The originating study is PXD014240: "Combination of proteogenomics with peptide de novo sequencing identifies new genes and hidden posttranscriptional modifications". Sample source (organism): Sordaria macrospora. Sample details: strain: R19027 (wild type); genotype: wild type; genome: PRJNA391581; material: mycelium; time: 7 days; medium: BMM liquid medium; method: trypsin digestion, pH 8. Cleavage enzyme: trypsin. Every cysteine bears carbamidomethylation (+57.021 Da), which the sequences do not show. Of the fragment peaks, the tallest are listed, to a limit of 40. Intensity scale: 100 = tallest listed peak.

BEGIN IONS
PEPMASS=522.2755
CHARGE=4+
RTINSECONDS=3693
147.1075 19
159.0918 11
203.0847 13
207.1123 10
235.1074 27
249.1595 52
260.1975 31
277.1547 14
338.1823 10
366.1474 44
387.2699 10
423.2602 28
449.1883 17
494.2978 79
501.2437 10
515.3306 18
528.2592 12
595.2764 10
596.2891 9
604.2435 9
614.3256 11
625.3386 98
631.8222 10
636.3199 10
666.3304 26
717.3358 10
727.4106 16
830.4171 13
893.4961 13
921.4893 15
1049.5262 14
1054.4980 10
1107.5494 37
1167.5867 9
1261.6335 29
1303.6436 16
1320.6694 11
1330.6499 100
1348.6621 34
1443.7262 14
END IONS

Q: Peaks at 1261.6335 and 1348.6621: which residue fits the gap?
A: The difference is 87.0286, which corresponds to serine (S), residue mass 87.0320.

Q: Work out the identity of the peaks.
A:
  260.20 y2 +IK
  423.26 y3 +Y
  494.30 y4 +A
  625.34 y5 +M
  277.15 b2 +YL
  501.24 b4 +SH
  614.33 b5 +L
  727.41 b6 +I
  921.49 b8 +GH
  1107.55 b10 +EG
  1261.63 b12 +PG
  1348.66 b13 +S
  1330.65 b13-H2O
  1443.73 b14-H2O
  249.16 a2
  893.50 a8
  1320.67 a13
  203.08 internal-MA
  207.11 internal-AY-CO
  235.11 internal-AY
  338.18 internal-LSH
  366.15 internal-MAY

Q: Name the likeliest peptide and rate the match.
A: YLSHLIGHEGPGSIMAYIK (confidence 99%)

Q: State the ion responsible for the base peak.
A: Assignment for m/z 1330.6499: b13-H2O, i.e. the first 13 residues (YLSHLIGHEGPGS), charge 1+ after loss of water.

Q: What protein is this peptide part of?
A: Uncharacterized protein (SMACR_12071, A0A8S8ZY69), residues 512 to 530.